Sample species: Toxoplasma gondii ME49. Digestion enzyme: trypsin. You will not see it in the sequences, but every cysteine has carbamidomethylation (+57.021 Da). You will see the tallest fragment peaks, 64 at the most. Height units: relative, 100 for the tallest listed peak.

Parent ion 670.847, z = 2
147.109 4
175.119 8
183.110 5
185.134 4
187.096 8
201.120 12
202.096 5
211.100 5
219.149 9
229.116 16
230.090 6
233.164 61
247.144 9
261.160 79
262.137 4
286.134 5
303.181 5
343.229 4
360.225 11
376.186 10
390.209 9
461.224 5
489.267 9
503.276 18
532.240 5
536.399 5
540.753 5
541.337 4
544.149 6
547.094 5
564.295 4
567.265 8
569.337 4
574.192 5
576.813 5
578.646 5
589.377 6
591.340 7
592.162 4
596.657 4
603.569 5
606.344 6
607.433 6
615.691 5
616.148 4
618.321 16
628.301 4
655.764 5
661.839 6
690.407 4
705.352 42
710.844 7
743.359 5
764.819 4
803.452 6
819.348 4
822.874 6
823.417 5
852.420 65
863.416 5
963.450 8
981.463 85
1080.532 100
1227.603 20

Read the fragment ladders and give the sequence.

The precursor ion at m/z 670.847 carries charge 2+, so its neutral mass is 1339.679 Da.

Start at 19.018 (water plus a proton) and follow the y series from the C-terminus:
y1 175.119: +156.101 = R
y? 303.181: +128.062 = tentatively Q, or A + G, order unknown
y? 390.209: +87.028 = S
y? 618.321: +228.112 = tentatively D + L/I, or E + V, or M + P, order unknown
y? 705.352: +87.031 = S
y? 852.420: +147.068 = F
y? 981.463: +129.043 = E
y? 1080.532: +99.069 = V
y? 1227.603: +147.071 = F
Last y -> MH+ (whole peptide): 113.08 = L/I

The b ions, taken from the N-terminus, build up from a proton (1.007):
b2 261.160: +260.153 = tentatively F + L/I, order unknown
b3 360.225: +99.065 = V
b4 489.267: +129.042 = E

The steps fix LFVEFS{228.112}S{128.062}R, where a mass stands for residues that they leave open. L stands for leucine or isoleucine, which have the same mass.

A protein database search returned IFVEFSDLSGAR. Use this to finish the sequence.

DL weighs 228.111, for the gap of 228.112.
GA weighs 128.059, for the gap of 128.062.
Total: 1339.677 Da calculated, 1339.679 Da from the precursor.

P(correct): 99%
Fragment assignments:
| m/z | ion |
|---|---|
| 1080.53 | y10 |
| 981.46 | y9 |
| 261.16 | b2 |
| 852.42 | y8 |
| 233.16 | a2 |
| 705.35 | y7 |
| 1227.60 | y11 |
| 229.12 | internal-VE |
| 618.32 | y6 |
| 360.23 | b3 |
| 376.19 | internal-FVE |
| 247.14 | internal-FV |
| 390.21 | y4 |
| 219.15 | internal-FV-28 |
| 489.27 | b4 |
| 963.45 | y9-18 |
| 175.12 | y1 |
| 661.84 | precursor-18^2 |
| 303.18 | y3 |